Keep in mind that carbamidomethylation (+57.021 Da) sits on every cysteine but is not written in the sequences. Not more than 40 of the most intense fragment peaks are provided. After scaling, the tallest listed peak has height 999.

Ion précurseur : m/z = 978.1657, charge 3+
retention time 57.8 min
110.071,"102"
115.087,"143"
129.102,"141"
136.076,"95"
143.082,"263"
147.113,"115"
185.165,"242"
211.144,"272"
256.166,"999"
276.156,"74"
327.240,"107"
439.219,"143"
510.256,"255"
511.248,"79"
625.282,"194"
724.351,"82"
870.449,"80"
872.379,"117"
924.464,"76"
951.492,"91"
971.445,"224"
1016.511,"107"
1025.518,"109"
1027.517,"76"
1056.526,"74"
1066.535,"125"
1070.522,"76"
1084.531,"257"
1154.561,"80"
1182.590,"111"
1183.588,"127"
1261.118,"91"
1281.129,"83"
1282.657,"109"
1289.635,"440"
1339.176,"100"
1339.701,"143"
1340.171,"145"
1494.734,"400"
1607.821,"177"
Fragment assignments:
ion	m/z
y1 +K	147.113
y2 +E	276.156
y3 +Y	439.219
y4 +A	510.256
y5 +D	625.282
y6 +V	724.351
y8 +SL	924.464
y9 +T	1025.518
y10 +E	1154.561
y11 +K	1282.657
y13 +PD	1494.734
y14 +L	1607.821
y18^2	1016.511
y23^2	1261.118
y24^2 +G	1289.635
y25^2 +V	1339.176
b2 +AA	143.082
b3 +L	256.166
y1-18	129.102
y24-17^2	1281.129
a2	115.087
internal LP	211.144
Imm-H	110.071
Imm-Y	136.076
Candidates, best first:
* AALVGGTTMVMGHVLPDKETSLVDAYEK | confident
Chemical formula: C128H210N32O42S2 | Matched intensity: 69% | Backbone bonds with an ion: 17 of 27 | Source protein: Dihydropyrimidinase-related protein 5 (DPYSL5, A0A5F9DL31) | Protein positions: 186-213 | Protein's organism: Oryctolagus cuniculus | Precursor neutral mass: 2931.475 Da

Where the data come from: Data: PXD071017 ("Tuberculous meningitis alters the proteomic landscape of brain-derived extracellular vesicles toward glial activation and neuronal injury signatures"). Species of origin: Oryctolagus cuniculus. Sample details: material: brain-derived extracellular vesicles. The peptides come from proteins digested with trypsin. Instrument: Orbitrap Exploris 240.